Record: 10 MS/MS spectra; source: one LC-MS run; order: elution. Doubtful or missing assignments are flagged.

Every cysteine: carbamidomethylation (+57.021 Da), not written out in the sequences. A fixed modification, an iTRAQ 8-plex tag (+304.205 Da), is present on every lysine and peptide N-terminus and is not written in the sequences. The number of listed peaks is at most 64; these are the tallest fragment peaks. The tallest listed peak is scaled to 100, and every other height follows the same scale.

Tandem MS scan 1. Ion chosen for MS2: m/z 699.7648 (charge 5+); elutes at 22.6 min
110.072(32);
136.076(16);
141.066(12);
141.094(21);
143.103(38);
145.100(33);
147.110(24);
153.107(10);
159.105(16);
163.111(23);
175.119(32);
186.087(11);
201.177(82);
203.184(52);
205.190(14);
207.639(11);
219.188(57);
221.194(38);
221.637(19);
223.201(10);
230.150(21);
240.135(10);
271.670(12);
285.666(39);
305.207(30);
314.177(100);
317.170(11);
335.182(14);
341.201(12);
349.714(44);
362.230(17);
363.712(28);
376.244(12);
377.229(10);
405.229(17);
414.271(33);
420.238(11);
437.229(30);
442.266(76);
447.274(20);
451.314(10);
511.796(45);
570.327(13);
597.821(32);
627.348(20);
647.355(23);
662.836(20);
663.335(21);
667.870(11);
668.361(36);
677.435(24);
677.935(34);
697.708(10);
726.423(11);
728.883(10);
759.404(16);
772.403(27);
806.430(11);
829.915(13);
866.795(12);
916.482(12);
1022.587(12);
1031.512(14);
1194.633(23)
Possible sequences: {"HQGVMVGMGQKDCYVGDEAQSKR picked at isotope +2": 0.90}
PTMs: only the fixed ones | Calculated mass: 3491.7840 Da | Matched intensity: 37% | Order taken from the database: M5-C13, G16-D17, A19-K22
Peak identities: 175.119 (y1); 447.274 (y5 2+); 1022.587 (y6); 511.796 (y6 2+); 1194.633 (y8); 597.821 (y8 2+); 647.355 (y9 2+); 728.883 (y10 2+); 442.266 (b1); 221.637 (b1 2+); 570.327 (b2); 285.666 (b2 2+); 627.348 (b3); 314.177 (b3 2+); 726.423 (b4); 363.712 (b4 2+); 414.271 (a1); 110.072 (Imm-H); 136.076 (Imm-Y)

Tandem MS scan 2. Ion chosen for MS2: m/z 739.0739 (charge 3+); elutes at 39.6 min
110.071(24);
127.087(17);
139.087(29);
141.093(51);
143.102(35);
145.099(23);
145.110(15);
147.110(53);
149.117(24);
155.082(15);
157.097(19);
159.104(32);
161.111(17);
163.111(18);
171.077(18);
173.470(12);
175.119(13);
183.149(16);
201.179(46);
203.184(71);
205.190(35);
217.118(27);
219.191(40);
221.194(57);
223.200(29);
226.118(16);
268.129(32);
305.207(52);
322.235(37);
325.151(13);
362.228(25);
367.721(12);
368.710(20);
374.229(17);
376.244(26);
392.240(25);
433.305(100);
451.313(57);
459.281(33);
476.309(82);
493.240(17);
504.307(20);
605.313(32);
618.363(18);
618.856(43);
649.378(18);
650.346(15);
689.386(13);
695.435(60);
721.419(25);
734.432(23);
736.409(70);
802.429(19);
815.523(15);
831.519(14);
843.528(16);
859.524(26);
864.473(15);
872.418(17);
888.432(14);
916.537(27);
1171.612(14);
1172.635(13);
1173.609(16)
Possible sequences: no confident match

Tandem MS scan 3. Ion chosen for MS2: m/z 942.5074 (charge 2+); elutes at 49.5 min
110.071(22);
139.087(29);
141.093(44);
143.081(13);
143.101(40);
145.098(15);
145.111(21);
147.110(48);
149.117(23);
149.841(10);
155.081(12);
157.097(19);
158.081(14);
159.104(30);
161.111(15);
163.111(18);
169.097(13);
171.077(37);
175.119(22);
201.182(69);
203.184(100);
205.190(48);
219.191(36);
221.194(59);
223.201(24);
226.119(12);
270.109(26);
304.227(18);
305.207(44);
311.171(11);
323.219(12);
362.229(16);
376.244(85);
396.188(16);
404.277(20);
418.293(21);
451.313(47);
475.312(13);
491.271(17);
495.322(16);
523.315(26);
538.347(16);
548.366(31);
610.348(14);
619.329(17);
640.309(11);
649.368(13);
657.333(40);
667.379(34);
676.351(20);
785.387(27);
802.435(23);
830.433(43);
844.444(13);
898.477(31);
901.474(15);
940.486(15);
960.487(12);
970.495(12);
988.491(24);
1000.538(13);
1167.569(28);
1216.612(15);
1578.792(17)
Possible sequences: {"AFSGYLGTDESK picked at isotope +1": 0.99}
PTMs: only the fixed ones | Calculated mass: 1881.9934 Da | Matched intensity: 19% | Order taken from the database: G4-Y5, T8-D9
Peak identities: 451.313 (y1); 538.347 (y2); 940.486 (y6); 376.244 (b1); 523.315 (b2); 610.348 (b3); 830.433 (b5); 1000.538 (b7); 1216.612 (b9); 495.322 (a2); 802.435 (a5)

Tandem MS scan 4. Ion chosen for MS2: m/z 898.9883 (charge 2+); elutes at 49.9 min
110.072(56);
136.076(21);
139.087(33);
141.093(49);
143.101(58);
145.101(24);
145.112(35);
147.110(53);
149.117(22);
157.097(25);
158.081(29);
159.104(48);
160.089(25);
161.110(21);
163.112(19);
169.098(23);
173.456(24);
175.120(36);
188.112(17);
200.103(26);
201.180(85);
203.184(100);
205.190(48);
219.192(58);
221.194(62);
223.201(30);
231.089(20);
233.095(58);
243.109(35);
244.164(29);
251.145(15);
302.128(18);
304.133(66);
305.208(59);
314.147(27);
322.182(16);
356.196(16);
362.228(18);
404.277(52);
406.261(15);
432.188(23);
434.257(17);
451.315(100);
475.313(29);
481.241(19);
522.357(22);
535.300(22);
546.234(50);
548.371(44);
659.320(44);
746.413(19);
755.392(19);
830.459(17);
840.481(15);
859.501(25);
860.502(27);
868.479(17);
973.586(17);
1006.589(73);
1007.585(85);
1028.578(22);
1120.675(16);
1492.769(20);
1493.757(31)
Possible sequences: {"TEYGLTFTEK": 0.55}
Peak identities: 451.315 (y1); 406.261 (b1); 535.300 (b2); 755.392 (b4); 868.479 (b5); 840.481 (a5); 136.076 (Imm-Y)

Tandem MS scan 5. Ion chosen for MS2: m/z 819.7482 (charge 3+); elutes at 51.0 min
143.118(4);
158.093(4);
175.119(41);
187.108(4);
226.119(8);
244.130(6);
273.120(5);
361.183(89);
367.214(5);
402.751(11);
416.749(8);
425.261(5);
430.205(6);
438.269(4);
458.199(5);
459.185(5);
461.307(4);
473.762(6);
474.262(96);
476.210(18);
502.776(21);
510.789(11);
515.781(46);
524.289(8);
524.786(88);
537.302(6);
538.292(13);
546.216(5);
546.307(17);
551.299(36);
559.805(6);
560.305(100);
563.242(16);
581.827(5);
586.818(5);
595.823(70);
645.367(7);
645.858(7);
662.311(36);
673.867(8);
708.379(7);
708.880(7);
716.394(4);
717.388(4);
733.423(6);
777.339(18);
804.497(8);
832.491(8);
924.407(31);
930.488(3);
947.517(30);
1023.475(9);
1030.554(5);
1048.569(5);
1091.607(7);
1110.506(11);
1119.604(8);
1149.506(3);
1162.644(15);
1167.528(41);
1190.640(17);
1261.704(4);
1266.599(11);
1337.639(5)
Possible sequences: {"RGTGGVDTAAVGSVFDVSN[+0.9840]ADR picked at isotope +1": 0.90}
PTMs: deamidation on N19 | Calculated mass: 2455.2246 Da | Matched intensity: 88% | Order taken from the database: G2-G5, A20-D21
Peak identities: 175.119 (y1); 361.183 (y3); 476.210 (y4); 563.242 (y5); 662.311 (y6); 777.339 (y7); 924.407 (y8); 1023.475 (y9); 1110.506 (y10); 1167.528 (y11); 1266.599 (y12); 1337.639 (y13); 461.307 (b1); 733.423 (b5); 367.214 (b5 2+); 832.491 (b6); 416.749 (b6 2+); 947.517 (b7); 474.262 (b7 2+); 1048.569 (b8); 524.786 (b8 2+); 1119.604 (b9); 560.305 (b9 2+); 1190.640 (b10); 595.823 (b10 2+); 645.367 (b11 2+); 673.867 (b12 2+); 717.388 (b13 2+); 158.093 (y1-NH3); 273.120 (y2-NH3); 458.199 (y4-H2O); 459.185 (y4-NH3); 546.216 (y5-NH3); 1149.506 (y11-H2O); 716.394 (b5-NH3); 930.488 (b7-NH3); 1030.554 (b8-H2O); 515.781 (b8-H2O 2+); 551.299 (b9-H2O 2+); 586.818 (b10-H2O 2+); 708.379 (b13-H2O 2+); 708.880 (b13-NH3 2+); 804.497 (a6); 1091.607 (a9); 1162.644 (a10); 187.108 (internal-SV); 226.119 (internal-TAA-H2O); 244.130 (internal-TAA)

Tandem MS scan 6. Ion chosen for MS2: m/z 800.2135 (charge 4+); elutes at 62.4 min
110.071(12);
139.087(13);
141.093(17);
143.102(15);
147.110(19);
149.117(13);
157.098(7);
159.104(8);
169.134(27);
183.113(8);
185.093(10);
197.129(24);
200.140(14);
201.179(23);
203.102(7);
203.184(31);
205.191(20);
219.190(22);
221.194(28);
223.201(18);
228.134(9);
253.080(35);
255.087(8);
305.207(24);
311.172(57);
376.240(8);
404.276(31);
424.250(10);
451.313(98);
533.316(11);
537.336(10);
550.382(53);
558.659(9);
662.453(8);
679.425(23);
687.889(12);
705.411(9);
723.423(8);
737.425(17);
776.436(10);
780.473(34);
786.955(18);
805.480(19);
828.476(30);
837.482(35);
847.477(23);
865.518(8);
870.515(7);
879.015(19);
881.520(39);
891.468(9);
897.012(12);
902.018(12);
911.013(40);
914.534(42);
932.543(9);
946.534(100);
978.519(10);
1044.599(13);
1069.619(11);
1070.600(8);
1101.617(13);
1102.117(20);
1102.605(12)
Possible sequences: {"VETGILRP[+15.9949]GMVVTFAPVNITTEVK picked at isotope +2": 0.80, "VETGILRPGM[+15.9949]VVTFAPVNITTEVK picked at isotope +2": 0.20}
Peak identities for the leading candidate: 451.313 (y1); 550.382 (y2); 679.425 (y3); 780.473 (y4); 881.520 (y5); 404.276 (b1); 533.316 (b2); 537.336 (b7 2+); 687.889 (b10 2+); 737.425 (b11 2+); 786.955 (b12 2+); 837.482 (b13 2+); 911.013 (b14 2+); 946.534 (b15 2+); 1044.599 (b17 2+); 1101.617 (b18 2+); 828.476 (b13-H2O 2+); 902.018 (b14-H2O 2+); 169.134 (internal-PV-CO); 185.093 (internal-TT-H2O); 197.129 (internal-PV); 200.140 (internal-NI-CO); 203.102 (internal-TT); 228.134 (internal-NI); 311.172 (internal-PVN); 1102.117 (b18 2+ M+1)

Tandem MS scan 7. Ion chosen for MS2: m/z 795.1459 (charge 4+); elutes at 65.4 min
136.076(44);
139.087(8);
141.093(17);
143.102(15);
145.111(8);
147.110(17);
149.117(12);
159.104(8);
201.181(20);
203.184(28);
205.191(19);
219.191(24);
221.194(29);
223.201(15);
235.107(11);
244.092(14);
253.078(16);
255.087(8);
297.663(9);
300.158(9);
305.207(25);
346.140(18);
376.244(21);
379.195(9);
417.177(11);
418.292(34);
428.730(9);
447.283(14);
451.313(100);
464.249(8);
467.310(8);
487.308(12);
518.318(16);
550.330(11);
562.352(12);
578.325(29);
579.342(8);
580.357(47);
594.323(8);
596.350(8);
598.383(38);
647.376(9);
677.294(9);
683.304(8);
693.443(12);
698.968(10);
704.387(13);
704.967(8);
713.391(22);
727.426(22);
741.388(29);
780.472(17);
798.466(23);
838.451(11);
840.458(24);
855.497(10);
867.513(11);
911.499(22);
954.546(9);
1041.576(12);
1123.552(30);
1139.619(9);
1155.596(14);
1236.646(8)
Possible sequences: {"LCYVALDFENEMSM[+15.9949]AAASSSVEK picked at isotope +1": 0.40, "LCYVALDFENEM[+15.9949]SMAAASSSVEK picked at isotope +1": 0.40}
Peak identities for the leading candidate: 451.313 (y1); 580.357 (y2); 418.292 (b1); 578.325 (b2); 741.388 (b3); 840.458 (b4); 911.499 (b5); 1139.619 (b7); 562.352 (y2-H2O); 550.330 (a2); 713.391 (a3); 136.076 (Imm-Y)

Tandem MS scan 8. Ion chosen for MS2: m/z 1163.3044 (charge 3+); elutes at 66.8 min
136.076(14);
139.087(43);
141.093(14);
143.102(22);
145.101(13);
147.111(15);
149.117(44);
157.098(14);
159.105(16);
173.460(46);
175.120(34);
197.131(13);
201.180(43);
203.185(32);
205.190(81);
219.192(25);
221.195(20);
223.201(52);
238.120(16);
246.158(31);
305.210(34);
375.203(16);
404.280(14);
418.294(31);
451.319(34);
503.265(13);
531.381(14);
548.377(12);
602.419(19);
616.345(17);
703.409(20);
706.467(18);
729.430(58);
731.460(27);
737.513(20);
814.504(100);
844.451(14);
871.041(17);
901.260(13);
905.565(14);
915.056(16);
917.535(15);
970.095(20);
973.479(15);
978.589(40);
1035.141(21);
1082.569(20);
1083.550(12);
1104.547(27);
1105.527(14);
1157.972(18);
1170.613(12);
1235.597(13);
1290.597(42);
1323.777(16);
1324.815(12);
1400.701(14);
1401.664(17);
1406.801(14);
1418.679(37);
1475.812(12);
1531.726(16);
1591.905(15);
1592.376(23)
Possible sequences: {"KKLETDISQIQGEMEDIIQEAR picked at isotope +1": 0.95}
PTMs: only the fixed ones | Calculated mass: 3485.9168 Da | Matched intensity: 37% | Order taken from the database: K2-E4, T5-D6, S8-Q9, G12-E13
Peak identities: 175.120 (y1); 246.158 (y2); 375.203 (y3); 503.265 (y4); 616.345 (y5); 729.430 (y6); 844.451 (y7); 973.479 (y8); 1104.547 (y9); 1290.597 (y11); 1418.679 (y12); 1531.726 (y13); 737.513 (b1); 706.467 (b4 2+); 814.504 (b6 2+); 871.041 (b7 2+); 978.589 (b9 2+); 1035.141 (b10 2+); 905.565 (b8-H2O 2+); 970.095 (b9-NH3 2+)

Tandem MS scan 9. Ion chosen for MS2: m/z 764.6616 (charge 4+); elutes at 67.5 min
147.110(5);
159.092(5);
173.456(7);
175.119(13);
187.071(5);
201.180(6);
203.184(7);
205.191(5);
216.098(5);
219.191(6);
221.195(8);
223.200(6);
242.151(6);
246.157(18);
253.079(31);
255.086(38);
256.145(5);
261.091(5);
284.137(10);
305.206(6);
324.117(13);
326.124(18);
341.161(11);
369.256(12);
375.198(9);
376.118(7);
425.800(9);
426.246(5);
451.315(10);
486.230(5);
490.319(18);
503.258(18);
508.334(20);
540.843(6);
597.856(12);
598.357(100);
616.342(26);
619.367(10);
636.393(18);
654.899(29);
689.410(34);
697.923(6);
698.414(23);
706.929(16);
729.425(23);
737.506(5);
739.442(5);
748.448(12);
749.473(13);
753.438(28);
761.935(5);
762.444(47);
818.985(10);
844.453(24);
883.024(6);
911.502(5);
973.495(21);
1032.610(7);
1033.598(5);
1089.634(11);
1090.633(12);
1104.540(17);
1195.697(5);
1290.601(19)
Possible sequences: {"KLETDISQIQGEMEDIIQEAR picked at isotope +1": 0.99}
PTMs: only the fixed ones | Calculated mass: 3053.6164 Da | Matched intensity: 61% | Order taken from the database: G11-E12
Peak identities: 175.119 (y1); 246.157 (y2); 375.198 (y3); 503.258 (y4); 616.342 (y5); 729.425 (y6); 844.453 (y7); 973.495 (y8); 1104.540 (y9); 1290.601 (y11); 737.506 (b1); 369.256 (b1 2+); 425.800 (b2 2+); 490.319 (b3 2+); 540.843 (b4 2+); 1195.697 (b5); 598.357 (b5 2+); 654.899 (b6 2+); 698.414 (b7 2+); 762.444 (b8 2+); 818.985 (b9 2+); 883.024 (b10 2+); 486.230 (y4-NH3); 689.410 (b7-H2O 2+); 753.438 (b8-H2O 2+); 187.071 (internal-GE); 216.098 (internal-SQ); 242.151 (internal-QI); 261.091 (internal-EM); 376.118 (internal-MED)

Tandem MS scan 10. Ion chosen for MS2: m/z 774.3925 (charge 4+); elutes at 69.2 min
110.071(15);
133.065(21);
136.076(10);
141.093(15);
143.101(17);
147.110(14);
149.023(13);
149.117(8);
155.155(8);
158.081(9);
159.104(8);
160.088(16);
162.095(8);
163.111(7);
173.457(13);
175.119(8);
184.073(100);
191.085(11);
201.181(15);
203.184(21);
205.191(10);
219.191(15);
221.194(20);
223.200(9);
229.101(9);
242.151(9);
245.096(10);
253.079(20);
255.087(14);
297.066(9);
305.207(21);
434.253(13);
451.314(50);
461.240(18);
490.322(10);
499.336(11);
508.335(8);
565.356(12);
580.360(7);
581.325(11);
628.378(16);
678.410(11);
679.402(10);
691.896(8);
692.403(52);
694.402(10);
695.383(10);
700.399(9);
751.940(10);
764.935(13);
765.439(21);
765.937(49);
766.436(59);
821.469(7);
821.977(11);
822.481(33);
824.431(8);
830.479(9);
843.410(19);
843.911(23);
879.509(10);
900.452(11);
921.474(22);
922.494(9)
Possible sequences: {"EFVEGTFTFHADLCTLPEDEK picked at isotope +1": 0.90}
PTMs: only the fixed ones | Calculated mass: 3092.5262 Da | Matched intensity: 18% | Order taken from the database: V3-D12, L13-L16
Peak identities: 451.314 (y1); 580.360 (y2); 695.383 (y3); 824.431 (y4); 921.474 (y5); 461.240 (y5 2+); 434.253 (b1); 581.325 (b2); 843.410 (b12 2+); 110.071 (Imm-H); 843.911 (b12 2+ M+1)

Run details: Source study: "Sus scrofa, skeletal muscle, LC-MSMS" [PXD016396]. Sample origin: Sus scrofa domesticus. Experimental condition: run type: fraction series; strain: Duroc x Landrace x Large White crossbred; material: longissimus dorsi skeletal muscle; multiplexed diets: control (1.31% lysine), lysine deficiency (0.83% lysine), lysine rescue, pooled reference; fraction: 12. Proteolysis was carried out with trypsin. Fragmentation: HCD; instrument: Orbitrap Fusion.